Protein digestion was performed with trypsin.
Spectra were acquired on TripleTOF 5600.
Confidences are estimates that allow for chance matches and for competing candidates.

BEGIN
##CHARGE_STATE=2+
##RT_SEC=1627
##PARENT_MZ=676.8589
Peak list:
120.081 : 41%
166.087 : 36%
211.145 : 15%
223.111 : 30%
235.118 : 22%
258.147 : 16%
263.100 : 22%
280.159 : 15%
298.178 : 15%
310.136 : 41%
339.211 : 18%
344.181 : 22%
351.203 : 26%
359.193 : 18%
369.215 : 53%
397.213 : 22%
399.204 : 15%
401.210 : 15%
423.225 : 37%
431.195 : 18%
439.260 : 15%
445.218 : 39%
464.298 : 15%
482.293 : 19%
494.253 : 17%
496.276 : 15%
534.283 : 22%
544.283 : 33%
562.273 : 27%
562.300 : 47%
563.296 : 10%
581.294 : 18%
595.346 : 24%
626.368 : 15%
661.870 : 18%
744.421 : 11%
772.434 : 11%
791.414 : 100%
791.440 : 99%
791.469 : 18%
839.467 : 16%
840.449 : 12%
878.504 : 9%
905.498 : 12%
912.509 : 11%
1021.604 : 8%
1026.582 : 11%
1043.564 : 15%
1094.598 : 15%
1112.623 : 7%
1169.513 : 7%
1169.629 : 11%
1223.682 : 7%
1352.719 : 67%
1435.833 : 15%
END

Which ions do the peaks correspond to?
y1 at 166.087, y2 at 223.111, y3 at 310.136, y4 at 423.225, y5 at 494.253, y6 at 581.294, y8 at 791.440, b2 at 263.100, b5 at 562.300, b7 at 772.434, b10 at 1043.564, y6-H2O at 563.296, b4-H2O at 431.195, b5-H2O at 544.283, b9-H2O at 912.509, b11-H2O at 1112.623, b12-H2O at 1169.629, a7 at 744.421, precursor at 1352.719, int. ISG at 258.147, int. SLP at 298.178, int. SAIS at 359.193, int. PLSA at 369.215, int. PLSAI at 482.293, imm F at 120.081

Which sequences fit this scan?
FDVSLPLSAISGF 0.99

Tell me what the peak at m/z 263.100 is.
m/z 263.100 is due to b2, that is, the first 2 residues (FD), charge 1+.

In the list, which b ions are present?
b2, b5, b7 and b10.

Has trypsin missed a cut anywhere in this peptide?
None.

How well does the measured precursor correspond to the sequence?
Calculated m/z: 676.8585; error: +0.6 ppm.